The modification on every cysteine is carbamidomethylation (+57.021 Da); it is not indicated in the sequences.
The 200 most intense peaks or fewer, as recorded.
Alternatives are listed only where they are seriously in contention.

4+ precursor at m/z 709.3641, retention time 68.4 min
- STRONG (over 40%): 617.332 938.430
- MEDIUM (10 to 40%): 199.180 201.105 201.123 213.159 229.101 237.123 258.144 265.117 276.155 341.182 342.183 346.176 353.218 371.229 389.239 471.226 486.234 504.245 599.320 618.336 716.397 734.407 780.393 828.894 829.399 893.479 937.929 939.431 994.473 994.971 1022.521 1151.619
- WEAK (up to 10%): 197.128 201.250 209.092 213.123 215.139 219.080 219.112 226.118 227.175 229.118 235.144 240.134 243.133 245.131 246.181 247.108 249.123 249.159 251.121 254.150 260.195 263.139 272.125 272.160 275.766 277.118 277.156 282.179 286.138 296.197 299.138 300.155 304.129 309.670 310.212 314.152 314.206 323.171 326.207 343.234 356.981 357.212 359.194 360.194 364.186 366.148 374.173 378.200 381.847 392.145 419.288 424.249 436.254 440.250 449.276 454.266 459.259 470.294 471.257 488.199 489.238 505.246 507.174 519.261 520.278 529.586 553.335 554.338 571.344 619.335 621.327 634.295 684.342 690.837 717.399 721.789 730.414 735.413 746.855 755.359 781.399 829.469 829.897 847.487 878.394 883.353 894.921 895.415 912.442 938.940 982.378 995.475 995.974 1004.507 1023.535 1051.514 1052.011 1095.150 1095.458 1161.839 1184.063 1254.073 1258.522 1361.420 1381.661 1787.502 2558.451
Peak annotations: {"276.155": "y2 +EK", "389.239": "y3 +I", "520.278": "y4 +M", "617.332": "y5 +P", "780.393": "y6 +Y", "893.479": "y7 +L", "1022.521": "y8 +E", "690.837": "y11++ +DDK", "755.359": "y12++ +E", "828.894": "y13++ +F", "937.929": "y15++ +SM", "994.473": "y16++ +I", "213.159": "b2 +VI", "371.229": "b4 +SA", "470.294": "b5 +V", "571.344": "b6 +T", "734.407": "b7 +Y", "847.487": "b8 +I", "258.144": "y2-H2O", "599.320": "y5-H2O", "1004.507": "y8-H2O", "282.179": "b3-H2O", "353.218": "b4-H2O", "553.335": "b6-H2O", "716.397": "b7-H2O", "343.234": "a4", "199.180": "internal-II-CO", "201.105": "internal-PM-CO", "201.123": "internal-IS", "215.139": "internal-EL-CO", "219.080": "internal-SM", "227.175": "internal-II", "229.101": "internal-PM", "237.123": "internal-TY-CO", "243.133": "internal-EL", "245.131": "internal-MI", "247.108": "internal-TY-H2O", "249.123": "internal-FE-CO", "249.159": "internal-YI-CO", "254.150": "internal-ISA-H2O", "265.117": "internal-TY", "272.160": "internal-ISA", "277.118": "internal-FE", "277.156": "internal-YI", "296.197": "internal-IIS-H2O", "314.206": "internal-IIS", "342.183": "internal-PMI", "346.176": "internal-VTY-H2O", "359.194": "internal-SAVT", "360.194": "internal-TYI-H2O", "364.186": "internal-VTY", "366.148": "internal-SMF", "374.173": "internal-MIE", "378.200": "internal-TYI", "392.145": "internal-FED", "471.226": "internal-PMIE", "488.199": "internal-EDDK", "505.246": "internal-LYPM", "507.174": "internal-FEDD", "554.338": "b6-H2O M+1", "618.336": "y5 M+1", "619.335": "y5 M+2", "717.399": "b7-H2O M+1", "735.413": "b7 M+1", "781.399": "y6 M+1", "829.399": "y13++ M+1", "829.897": "y13++ M+2", "938.430": "y15++ M+1", "938.940": "y15++ M+2", "994.971": "y16++ M+1", "995.475": "y16++ M+2", "995.974": "y16++ M+3"}
Assignment: VISAVTYIISMFEDDKELYPMIEK, secure, 99%
PTMs: none
Formula: C130H204N26O40S2
Monoisotopic mass: 2833.4170 Da
Intensity explained: 73%
Bond coverage: 17 of 23
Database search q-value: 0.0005

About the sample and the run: The proteins underwent trypsin digestion. Setup: Q Exactive, HCD.